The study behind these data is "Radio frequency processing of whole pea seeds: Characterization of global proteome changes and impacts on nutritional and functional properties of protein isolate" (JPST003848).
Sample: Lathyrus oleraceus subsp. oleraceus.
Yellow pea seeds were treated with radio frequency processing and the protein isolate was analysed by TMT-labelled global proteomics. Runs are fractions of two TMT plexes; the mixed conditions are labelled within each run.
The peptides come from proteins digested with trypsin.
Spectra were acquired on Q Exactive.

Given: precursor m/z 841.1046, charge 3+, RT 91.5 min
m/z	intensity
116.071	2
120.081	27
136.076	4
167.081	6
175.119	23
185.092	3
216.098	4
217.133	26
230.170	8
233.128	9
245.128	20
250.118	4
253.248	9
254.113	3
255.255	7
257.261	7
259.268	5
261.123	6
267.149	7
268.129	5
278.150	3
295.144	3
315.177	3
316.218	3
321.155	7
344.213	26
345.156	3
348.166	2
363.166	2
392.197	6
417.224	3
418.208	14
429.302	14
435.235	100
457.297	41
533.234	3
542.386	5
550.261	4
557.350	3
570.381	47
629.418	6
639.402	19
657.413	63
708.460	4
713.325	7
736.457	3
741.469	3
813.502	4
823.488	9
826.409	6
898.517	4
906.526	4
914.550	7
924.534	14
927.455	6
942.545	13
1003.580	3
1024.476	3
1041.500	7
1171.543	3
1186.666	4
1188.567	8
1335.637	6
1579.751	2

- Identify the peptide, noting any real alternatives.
  [+229.1629]-NLLSPSTPFFFNTLYDPYR
Confidence in the match: very high, 99%

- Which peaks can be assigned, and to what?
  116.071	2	none
120.081	27	F immonium
136.076	4	Y immonium
167.081	6	internal-SP-H2O
175.119	23	y1
185.092	3	internal-SP
216.098	4	internal-NT
217.133	26	internal-PF-CO
230.170	8	tag ion
233.128	9	internal-PY-CO
245.128	20	internal-PF
250.118	4	none
253.248	9	none
254.113	3	none
255.255	7	none
257.261	7	none
259.268	5	none
261.123	6	internal-PY
267.149	7	internal-FF-CO
268.129	5	none
278.150	3	none
295.144	3	internal-FF
315.177	3	none
316.218	3	a1
321.155	7	y2-NH3
344.213	26	b1
345.156	3	internal-FNT-H2O
348.166	2	none
363.166	2	internal-FNT
392.197	6	internal-PFF
417.224	3	y3-H2O
418.208	14	y3-NH3
429.302	14	a2
435.235	100	y3
457.297	41	b2
533.234	3	y4-NH3
542.386	5	a3
550.261	4	y4
557.350	3	none
570.381	47	b3
629.418	6	a4
639.402	19	b4-H2O
657.413	63	b4
708.460	4	none
713.325	7	y5
736.457	3	b5-H2O
741.469	3	none
813.502	4	none
823.488	9	b6-H2O
826.409	6	y6
898.517	4	none
906.526	4	none
914.550	7	a7
924.534	14	b7-H2O
927.455	6	y7
942.545	13	b7
1003.580	3	none
1024.476	3	y8-NH3
1041.500	7	y8
1171.543	3	y9-NH3
1186.666	4	b9
1188.567	8	y9
1335.637	6	y10
1579.751	2	y12